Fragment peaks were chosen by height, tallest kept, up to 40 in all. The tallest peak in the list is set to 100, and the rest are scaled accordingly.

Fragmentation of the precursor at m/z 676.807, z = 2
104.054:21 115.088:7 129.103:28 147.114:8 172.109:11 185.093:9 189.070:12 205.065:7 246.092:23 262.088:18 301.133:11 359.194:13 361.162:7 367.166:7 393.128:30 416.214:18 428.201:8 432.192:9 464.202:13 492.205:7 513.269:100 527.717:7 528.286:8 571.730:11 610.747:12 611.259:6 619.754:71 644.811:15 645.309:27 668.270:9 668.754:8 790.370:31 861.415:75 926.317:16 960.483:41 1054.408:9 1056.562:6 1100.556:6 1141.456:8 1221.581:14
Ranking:
- MGGM[+15.9949]VANYPGPDK	medium
- M[+15.9949]GGMVANYPGPDK	very low
The peaks do not settle the modification site.
Fragment assignments, assuming the first:
104.054 21 immonium M
115.088 7 ?
129.103 28 y1-H2O
147.114 8 y1
172.109 11 ?
185.093 9 ?
189.070 12 b2
205.065 7 int GM[+15.9949]
246.092 23 b3
262.088 18 int GGM[+15.9949]
301.133 11 ?
359.194 13 y3
361.162 7 ?
367.166 7 int PGPD
393.128 30 b4
416.214 18 y4
428.201 8 b5-CH4SO
432.192 9 int M[+15.9949]VAN
464.202 13 ?
492.205 7 ?
513.269 100 y5
527.717 7 ?
528.286 8 ?
571.730 11 ?
610.747 12 ?
611.259 6 ?
619.754 71 ?
644.811 15 parent-CH4SO++
645.309 27 ?
668.270 9 ?
668.754 8 ?
790.370 31 y7
861.415 75 y8
926.317 16 ?
960.483 41 y9
1054.408 9 ?
1056.562 6 ?
1100.556 6 ?
1141.456 8 ?
1221.581 14 ?

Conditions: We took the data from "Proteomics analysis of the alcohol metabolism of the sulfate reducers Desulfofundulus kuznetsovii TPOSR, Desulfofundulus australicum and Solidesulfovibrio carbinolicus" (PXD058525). Sample details: material: cells; genotype: wild type; treatment: electron donor: ethanol; dose: 20 mM; medium: sulfate basal medium with cobalt and vitamin B12; time: mid-exponential phase. The proteins were cleaved with trypsin. Spectra were recorded on Orbitrap Exploris 480 using HCD fragmentation.